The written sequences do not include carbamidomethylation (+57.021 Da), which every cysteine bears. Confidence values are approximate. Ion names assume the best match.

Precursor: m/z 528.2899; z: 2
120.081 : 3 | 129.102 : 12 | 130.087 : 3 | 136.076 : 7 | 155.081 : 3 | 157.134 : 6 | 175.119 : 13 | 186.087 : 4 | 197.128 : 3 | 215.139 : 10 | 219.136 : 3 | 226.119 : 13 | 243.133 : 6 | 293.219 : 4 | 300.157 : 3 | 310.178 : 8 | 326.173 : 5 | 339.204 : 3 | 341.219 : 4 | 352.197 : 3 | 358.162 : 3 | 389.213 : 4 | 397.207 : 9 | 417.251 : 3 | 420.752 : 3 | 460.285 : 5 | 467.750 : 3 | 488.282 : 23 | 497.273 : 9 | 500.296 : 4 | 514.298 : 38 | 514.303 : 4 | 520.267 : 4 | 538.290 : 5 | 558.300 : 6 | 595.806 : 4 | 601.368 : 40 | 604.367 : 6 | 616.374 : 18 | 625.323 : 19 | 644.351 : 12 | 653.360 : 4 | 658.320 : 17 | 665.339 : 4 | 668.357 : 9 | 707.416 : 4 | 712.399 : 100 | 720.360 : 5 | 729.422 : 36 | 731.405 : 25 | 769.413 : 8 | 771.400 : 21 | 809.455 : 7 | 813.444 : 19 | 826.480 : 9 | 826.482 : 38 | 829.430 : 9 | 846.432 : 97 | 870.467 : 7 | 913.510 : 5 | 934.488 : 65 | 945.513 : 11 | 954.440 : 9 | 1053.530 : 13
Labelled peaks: y1 (175.119); y3 (417.251); y4 (514.298); y6 (712.399); y7 (813.444); b2 (243.133); y4-NH3 (497.273); b3-H2O (326.173); a2 (215.139); int(TPT) (300.157); int(TPTP) (397.207); int(PTPIE) (538.290)
Candidate: ELTPTPIER
How sure: confident
Other candidates: none close
Calculated mass: 1054.5659 Da; Precursor mass error: -0.6 ppm; Share of listed intensity explained: 25%; Backbone bonds with an ion: 5 of 8; Protein's organism: Chlamydomonas reinhardtii; Observed mass: 1054.565 Da; Stretches of unproven order: E1-L2, P4-T5, I7-E8

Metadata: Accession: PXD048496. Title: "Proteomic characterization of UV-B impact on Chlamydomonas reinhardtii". Sample origin: Chlamydomonas reinhardtii. Recorded for this sample: material: cells, membrane-enriched pellet; treatment: UV-B; time: 16 h; medium: High Salt Medium. Protease: trypsin. The mass spectrometer was Q Exactive HF.